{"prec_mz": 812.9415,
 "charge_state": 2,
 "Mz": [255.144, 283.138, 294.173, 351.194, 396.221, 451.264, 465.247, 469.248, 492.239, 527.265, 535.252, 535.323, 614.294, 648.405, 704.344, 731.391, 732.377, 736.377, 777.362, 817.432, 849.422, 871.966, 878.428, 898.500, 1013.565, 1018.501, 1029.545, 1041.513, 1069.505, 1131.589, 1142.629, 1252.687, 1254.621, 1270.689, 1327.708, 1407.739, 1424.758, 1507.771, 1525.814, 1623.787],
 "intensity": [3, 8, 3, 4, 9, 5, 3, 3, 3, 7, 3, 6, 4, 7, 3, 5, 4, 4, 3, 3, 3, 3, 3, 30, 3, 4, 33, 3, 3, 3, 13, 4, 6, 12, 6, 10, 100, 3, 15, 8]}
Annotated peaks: y4 = 535.323, y5 +I = 648.405, y7 +SY = 898.500, y8 +M = 1029.545, y9 +L = 1142.629, y10 +Q = 1270.689, y11 +G = 1327.708, y12 +P = 1424.758, y13 +T = 1525.814, y10-H2O = 1252.687, y12-NH3 = 1407.739, b5-H2O = 465.247, PGQ internal = 283.138, PGQL internal = 396.221, PGQLM internal = 527.265, PGQLMS internal = 614.294
Matches:
1) VTPGQLMSYIQLFK: very strong, 99%
PTMs: none
Calculated mass: 1623.8695 Da
Precursor error: -0.6 ppm
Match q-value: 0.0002
Species: Mus musculus
Precursor neutral mass: 1623.868 Da
Order not shown by the fragments: S8-Y9, Q11-K14

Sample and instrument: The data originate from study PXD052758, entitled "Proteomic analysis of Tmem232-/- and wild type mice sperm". This one is from Mus musculus. Experimental condition: material: sperm from caudal epididymis; time: 8 weeks old; multiplexed genotypes: Tmem232 knockout and wild type. The peptides result from digestion with trypsin. Instrument of acquisition: timsTOF Pro. Processing: isotope clusters collapsed and converted to charge 1; other peaks left as measured.